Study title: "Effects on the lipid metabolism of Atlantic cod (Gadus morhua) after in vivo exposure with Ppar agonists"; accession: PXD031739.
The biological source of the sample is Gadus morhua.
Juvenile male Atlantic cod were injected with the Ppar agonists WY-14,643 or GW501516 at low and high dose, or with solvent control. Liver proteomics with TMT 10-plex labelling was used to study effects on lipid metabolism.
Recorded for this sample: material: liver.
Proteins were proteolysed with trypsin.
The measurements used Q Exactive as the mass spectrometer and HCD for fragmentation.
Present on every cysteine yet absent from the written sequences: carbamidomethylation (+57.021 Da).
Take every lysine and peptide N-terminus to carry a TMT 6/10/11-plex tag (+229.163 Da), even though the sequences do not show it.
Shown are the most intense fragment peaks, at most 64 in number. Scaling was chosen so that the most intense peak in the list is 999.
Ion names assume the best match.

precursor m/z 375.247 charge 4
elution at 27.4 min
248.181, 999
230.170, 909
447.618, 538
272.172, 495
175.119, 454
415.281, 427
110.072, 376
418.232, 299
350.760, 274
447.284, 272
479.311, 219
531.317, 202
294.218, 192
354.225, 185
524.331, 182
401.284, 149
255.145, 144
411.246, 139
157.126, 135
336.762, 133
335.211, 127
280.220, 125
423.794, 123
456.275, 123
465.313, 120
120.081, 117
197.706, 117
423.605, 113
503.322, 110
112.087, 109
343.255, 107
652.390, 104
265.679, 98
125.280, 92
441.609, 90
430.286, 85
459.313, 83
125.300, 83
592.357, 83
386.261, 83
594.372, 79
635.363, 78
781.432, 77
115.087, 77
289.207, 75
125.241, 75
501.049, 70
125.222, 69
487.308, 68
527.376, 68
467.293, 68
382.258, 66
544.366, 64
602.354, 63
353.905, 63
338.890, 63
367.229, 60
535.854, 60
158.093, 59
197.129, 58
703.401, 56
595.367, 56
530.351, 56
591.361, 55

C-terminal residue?
That is arginine (R).

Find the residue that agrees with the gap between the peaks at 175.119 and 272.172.
The difference is 97.053, which corresponds to proline (P), residue mass 97.053.

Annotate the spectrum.
- intact tag, 230.170
- y2, 272.172
- y1, 175.119
- b3^2, 415.281
- b2^2, 350.760
- b4^2, 479.311
- b1^2, 294.218
- y4-NH3, 524.331
- y2-NH3, 255.145
- y3-NH3, 411.246
- y5^2, 335.211
- y7^2, 456.275
- Imm-R-NH3, 112.087
- y5-NH3, 652.390
- y6-NH3, 781.432
- b5^2, 535.854
- y1-NH3, 158.093

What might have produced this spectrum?
* KLEQLRPR, 99%

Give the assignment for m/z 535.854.
Peak m/z 535.854 -> b5^2: the first 5 residues (KLEQL), charge 2+.

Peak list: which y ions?
y1, y2, y5 and y7.